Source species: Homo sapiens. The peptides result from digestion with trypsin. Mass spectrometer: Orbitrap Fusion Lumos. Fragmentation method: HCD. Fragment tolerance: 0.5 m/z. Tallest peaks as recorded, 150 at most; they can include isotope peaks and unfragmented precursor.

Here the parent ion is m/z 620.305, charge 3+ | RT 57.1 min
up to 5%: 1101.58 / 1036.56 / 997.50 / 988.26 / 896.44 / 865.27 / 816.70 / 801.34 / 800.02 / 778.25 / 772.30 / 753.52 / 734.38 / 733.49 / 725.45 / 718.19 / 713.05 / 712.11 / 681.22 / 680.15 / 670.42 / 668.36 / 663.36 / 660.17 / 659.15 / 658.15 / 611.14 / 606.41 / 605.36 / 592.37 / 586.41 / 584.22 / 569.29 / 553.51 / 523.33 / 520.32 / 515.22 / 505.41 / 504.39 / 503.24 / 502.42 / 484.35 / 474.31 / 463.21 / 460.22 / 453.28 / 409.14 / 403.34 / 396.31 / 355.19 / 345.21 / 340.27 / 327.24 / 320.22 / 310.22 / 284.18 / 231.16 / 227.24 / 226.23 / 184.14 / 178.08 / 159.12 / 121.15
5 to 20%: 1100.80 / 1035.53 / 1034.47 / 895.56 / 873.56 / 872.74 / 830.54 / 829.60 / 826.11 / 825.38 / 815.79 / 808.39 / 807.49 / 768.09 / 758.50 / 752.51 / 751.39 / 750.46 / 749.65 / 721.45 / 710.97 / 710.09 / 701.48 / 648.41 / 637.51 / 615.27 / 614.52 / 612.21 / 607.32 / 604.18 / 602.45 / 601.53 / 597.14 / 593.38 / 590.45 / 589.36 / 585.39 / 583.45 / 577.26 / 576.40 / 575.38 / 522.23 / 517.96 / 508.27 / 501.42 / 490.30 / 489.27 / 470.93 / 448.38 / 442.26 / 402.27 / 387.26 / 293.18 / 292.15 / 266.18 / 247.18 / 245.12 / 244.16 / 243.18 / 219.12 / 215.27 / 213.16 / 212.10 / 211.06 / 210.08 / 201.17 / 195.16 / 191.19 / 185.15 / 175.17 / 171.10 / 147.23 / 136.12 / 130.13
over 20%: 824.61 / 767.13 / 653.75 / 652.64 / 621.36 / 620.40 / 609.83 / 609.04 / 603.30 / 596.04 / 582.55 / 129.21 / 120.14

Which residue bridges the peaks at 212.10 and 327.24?
Measured gap 115.14 versus residue mass 115.03: a match to aspartate (D).

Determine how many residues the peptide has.
Residue count: 15.

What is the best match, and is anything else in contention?
NPDNDIRPWCFVLNR
P(correct): 0.99

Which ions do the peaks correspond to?
120.14	immonium F
159.12	immonium W
175.17	y1
184.14	a2
195.16	b2-NH3
212.10	b2
327.24	b3
402.27	y3
403.34	y3 M+1
501.42	y4
502.42	y4 M+1
517.96	y8²⁺
582.55	y14³⁺
596.04	y9²⁺
614.52	precursor-H2O³⁺
648.41	y5
652.64	y10²⁺
710.09	y11²⁺
751.39	y6
752.51	y6 M+1
767.13	y12²⁺
824.61	y13²⁺
1034.47	y8
1035.53	y8 M+1

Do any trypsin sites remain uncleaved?
Count: 0.

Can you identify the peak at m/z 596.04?
m/z 596.04 is assigned as y9²⁺, that is, the last 9 residues (RPWCFVLNR), charge 2+.